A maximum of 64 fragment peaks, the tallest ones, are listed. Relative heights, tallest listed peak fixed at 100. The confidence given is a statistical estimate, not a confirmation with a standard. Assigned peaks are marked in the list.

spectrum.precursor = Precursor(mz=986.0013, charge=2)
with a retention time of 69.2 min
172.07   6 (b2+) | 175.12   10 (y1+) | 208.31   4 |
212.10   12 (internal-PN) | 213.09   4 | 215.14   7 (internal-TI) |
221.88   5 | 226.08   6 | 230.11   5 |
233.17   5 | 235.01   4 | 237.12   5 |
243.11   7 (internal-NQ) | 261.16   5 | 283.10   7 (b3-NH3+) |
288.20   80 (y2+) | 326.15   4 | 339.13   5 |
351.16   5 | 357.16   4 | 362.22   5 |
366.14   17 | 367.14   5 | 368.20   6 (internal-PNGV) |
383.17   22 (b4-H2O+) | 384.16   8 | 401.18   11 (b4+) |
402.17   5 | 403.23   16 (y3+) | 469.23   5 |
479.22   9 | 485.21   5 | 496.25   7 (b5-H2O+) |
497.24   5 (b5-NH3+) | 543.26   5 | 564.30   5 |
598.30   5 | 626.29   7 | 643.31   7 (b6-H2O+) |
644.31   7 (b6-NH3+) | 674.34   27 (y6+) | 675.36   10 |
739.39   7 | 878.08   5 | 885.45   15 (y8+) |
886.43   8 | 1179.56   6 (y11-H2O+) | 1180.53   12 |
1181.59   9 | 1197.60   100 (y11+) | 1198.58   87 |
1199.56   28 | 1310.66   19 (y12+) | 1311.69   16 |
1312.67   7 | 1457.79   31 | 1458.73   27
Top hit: GNQTIFLPNTPNGVDDIR
Probability: 0.99
Mods: none
Molecular formula: C85H135N25O29
Precursor error: +1.2 ppm
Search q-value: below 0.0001
From protein: Hypersensitive-induced reaction protein 4 (SPD_1984, A0A0H2ZQC2)
Taxon: Streptococcus pneumoniae

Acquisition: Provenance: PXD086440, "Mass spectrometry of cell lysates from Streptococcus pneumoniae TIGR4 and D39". The study covers Streptococcus pneumoniae TIGR4 and Streptococcus pneumoniae D39. The sample: strain: D39; genotype: wild type; material: cell lysate; extract: size-exclusion fractions 4-5, >10 kDa, SDS-PAGE band. enzyme=trypsin. Source instrument: Q Exactive HF.